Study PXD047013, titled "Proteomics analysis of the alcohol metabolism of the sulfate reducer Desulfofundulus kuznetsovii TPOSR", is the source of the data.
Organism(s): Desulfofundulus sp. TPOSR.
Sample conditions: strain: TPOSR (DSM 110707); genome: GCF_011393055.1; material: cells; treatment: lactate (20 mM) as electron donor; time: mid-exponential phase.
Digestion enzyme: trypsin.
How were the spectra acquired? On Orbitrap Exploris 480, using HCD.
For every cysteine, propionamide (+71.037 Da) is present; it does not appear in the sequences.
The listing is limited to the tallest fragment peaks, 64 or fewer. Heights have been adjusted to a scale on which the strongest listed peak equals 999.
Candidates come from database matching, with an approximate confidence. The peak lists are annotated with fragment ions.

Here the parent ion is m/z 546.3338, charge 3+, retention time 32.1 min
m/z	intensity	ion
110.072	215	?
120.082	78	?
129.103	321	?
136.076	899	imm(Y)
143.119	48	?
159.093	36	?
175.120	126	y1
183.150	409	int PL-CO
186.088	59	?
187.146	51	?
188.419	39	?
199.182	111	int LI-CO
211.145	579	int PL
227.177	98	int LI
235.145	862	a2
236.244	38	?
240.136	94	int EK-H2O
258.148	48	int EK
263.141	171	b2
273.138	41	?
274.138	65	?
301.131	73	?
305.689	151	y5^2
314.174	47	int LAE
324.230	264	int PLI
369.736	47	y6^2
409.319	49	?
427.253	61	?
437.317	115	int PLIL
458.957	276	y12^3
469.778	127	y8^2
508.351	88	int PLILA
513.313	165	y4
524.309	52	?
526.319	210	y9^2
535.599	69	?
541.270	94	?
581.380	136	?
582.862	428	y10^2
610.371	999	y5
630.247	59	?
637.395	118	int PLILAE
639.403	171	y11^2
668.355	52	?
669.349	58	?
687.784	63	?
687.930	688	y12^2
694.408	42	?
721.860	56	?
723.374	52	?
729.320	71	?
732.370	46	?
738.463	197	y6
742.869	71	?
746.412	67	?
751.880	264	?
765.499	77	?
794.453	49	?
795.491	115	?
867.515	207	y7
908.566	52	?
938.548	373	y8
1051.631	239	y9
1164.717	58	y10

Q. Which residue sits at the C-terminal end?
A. R, arginine.

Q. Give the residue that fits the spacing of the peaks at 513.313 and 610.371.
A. It works out to 97.058, which fits proline (P) (residue mass 97.053).

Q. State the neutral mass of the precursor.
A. The neutral mass is 1635.980 Da, from (m/z − 1.00728) × 3.

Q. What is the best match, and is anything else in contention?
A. YVPLILAEKPPQLR [near certain, 99%]